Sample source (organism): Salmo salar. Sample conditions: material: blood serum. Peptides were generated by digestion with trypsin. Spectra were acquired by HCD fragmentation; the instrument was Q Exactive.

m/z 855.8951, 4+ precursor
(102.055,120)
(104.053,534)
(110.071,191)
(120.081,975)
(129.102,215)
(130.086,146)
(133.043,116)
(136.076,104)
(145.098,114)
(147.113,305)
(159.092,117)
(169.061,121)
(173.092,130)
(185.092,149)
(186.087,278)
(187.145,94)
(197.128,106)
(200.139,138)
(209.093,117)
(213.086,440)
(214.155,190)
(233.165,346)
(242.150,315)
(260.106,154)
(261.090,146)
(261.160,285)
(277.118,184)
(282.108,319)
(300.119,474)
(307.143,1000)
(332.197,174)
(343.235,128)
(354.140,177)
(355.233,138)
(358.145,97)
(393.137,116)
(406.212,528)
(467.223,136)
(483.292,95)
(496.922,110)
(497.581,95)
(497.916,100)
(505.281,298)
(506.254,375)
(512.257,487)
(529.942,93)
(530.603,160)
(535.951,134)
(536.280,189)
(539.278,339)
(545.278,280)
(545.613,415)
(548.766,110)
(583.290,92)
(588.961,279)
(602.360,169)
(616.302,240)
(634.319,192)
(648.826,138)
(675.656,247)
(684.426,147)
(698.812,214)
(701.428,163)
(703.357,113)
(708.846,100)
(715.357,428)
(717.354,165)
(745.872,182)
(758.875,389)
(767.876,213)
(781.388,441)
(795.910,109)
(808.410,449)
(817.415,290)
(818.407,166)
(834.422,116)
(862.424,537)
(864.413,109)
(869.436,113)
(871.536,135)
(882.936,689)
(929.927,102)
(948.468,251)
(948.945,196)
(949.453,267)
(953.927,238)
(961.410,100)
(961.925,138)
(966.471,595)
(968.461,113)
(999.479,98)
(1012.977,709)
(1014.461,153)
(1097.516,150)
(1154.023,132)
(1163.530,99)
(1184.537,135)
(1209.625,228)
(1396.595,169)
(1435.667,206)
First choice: RDVMNVFPHISHTVMMEPDSMGQFEVVC(+57.02)K (almost certain, 99%)
Modified residues: carbamidomethylation on C28; Intensity explained: 66%; Backbone bonds with an ion: 20 of 28; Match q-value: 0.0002; From protein: ferroxidase (cp, A0A1S3KL83); Residues: 726-754; Organism: Salmo salar; Residues whose order the peaks leave open: R1-V6, P8-H9, P18-D19, G22-Q23
Labelled peaks: 147.113 y1 | 307.143 y2 | 406.212 y3 | 505.281 y4 | 634.319 y5 | 781.388 y6 | 966.471 y8 | 1097.516 y9 | 1184.537 y10 | 698.812 y12^2 | 715.357 b6 | 862.424 b7 | 548.766 b9^2 | 1209.625 b10 | 648.826 b11^2 | 717.354 b12^2 | 767.876 b13^2 | 512.257 b13^3 | 817.415 b14^2 | 545.278 b14^3 | 882.936 b15^2 | 588.961 b15^3 | 948.468 b16^2 | 1012.977 b17^2 | 675.656 b17^3 | 129.102 y1-H2O | 130.086 y1-NH3 | 616.302 y5-H2O | 949.453 y8-NH3 | 708.846 b12-NH3^2 | 758.875 b13-H2O^2 | 808.410 b14-H2O^2 | 1154.023 b20-NH3^2 | 185.092 int. PD-CO | 186.087 int. GQ | 213.086 int. PD | 260.106 int. VC(+57.02) | 261.090 int. ME | 277.118 int. FE | 282.108 int. PDS-H2O | 300.119 int. PDS | 358.145 int. MEP | 102.055 imm. E | 104.053 imm. M | 110.071 imm. H | 120.081 imm. F | 133.043 imm. C(cam) | 545.613 b14^3 M+1